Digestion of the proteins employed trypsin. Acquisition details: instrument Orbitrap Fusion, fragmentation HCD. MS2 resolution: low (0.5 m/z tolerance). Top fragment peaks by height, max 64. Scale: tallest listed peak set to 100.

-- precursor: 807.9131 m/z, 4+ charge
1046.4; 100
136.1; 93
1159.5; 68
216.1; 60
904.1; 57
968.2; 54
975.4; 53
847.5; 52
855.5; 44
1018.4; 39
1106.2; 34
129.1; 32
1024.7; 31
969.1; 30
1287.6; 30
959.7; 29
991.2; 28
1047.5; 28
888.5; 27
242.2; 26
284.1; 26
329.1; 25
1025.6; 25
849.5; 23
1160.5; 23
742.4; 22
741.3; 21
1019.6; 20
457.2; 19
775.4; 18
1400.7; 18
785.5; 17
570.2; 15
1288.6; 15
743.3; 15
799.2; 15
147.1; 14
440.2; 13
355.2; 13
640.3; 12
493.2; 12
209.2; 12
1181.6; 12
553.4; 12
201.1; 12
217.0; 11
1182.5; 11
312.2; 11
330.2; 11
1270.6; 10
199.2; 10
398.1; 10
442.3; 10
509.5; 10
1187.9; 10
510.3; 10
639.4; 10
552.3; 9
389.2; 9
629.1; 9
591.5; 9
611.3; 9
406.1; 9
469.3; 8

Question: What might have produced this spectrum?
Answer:
1. AHLYGSLLYYLQIAQRPDEPDTLESAHK - 99%

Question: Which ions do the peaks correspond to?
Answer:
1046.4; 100 [unassigned]
136.1; 93 [immonium Y]
1159.5; 68 [unassigned]
216.1; 60 [unassigned]
904.1; 57 [y16++]
968.2; 54 [y17++]
975.4; 53 [unassigned]
847.5; 52 [y15++]
855.5; 44 [b8]
1018.4; 39 [b9]
1106.2; 34 [y19++]
129.1; 32 [y1-H2O]
1024.7; 31 [y18++]
969.1; 30 [unassigned]
1287.6; 30 [unassigned]
959.7; 29 [unassigned]
991.2; 28 [unassigned]
1047.5; 28 [unassigned]
888.5; 27 [unassigned]
242.2; 26 [unassigned]
284.1; 26 [y2]
329.1; 25 [unassigned]
1025.6; 25 [unassigned]
849.5; 23 [unassigned]
1160.5; 23 [unassigned]
742.4; 22 [b7]
741.3; 21 [unassigned]
1019.6; 20 [b9 M+1]
457.2; 19 [unassigned]
775.4; 18 [unassigned]
1400.7; 18 [unassigned]
785.5; 17 [y7]
570.2; 15 [unassigned]
1288.6; 15 [unassigned]
743.3; 15 [unassigned]
799.2; 15 [unassigned]
147.1; 14 [y1]
440.2; 13 [unassigned]
355.2; 13 [y3]
640.3; 12 [unassigned]
493.2; 12 [unassigned]
209.2; 12 [b2]
1181.6; 12 [b10]
553.4; 12 [unassigned]
201.1; 12 [unassigned]
217.0; 11 [unassigned]
1182.5; 11 [b10 M+1]
312.2; 11 [unassigned]
330.2; 11 [unassigned]
1270.6; 10 [unassigned]
199.2; 10 [unassigned]
398.1; 10 [unassigned]
442.3; 10 [y4]
509.5; 10 [unassigned]
1187.9; 10 [y20++]
510.3; 10 [unassigned]
639.4; 10 [unassigned]
552.3; 9 [unassigned]
389.2; 9 [unassigned]
629.1; 9 [b6]
591.5; 9 [b10++]
611.3; 9 [b6-H2O]
406.1; 9 [unassigned]
469.3; 8 [unassigned]

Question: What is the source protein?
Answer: MGC83295 protein (nup205.S, Q642R6), residues 1418 to 1445 (not unique: other genes encoding it, 2).

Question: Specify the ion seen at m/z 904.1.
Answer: That peak, m/z 904.1, is y16++: the last 16 residues (IAQRPDEPDTLESAHK), charge 2+.

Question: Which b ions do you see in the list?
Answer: b2, b6, b7, b8, b9 and b10.